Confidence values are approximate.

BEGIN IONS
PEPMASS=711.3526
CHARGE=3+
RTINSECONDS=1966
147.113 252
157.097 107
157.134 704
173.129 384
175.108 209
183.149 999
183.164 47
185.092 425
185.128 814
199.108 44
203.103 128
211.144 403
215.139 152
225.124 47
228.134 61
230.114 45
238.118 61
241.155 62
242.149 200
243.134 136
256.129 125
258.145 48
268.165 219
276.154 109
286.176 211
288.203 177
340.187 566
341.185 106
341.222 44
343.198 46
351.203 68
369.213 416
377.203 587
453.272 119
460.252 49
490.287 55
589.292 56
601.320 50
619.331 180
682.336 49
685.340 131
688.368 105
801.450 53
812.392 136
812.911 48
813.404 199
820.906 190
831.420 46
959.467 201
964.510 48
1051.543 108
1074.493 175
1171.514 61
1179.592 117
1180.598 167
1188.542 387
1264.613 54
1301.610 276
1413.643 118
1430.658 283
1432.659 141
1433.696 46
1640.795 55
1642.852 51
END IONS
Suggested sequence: IATTPIELNDEQM(cam)ELTEK
Assignment confidence: speculative
Other possibilities: IATTPIELNDE(cam)QMELTEK, speculative; IATTPIE(cam)LNDEQMELTEK, speculative; IATTPIELND(cam)EQMELTEK, speculative
The fragments leave the site open.
Ion assignments, assuming the first:
b2	185.13
a2	157.13
y3	377.20
PIE internal	340.19
b4-H2O	369.21
y1	147.11
b3-H2O	268.17
b3	286.18
y5	619.33
b11-H2O iso1	1180.60
PIEL internal	453.27
b11-H2O	1179.59
y2	276.15
y4	490.29
y5-H2O	601.32
PIELND internal	682.34
y2-H2O	258.15

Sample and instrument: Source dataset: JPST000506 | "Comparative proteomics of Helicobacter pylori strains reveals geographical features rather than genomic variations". Recorded for this sample: organism: Helicobacter pylori. Proteolysis: trypsin.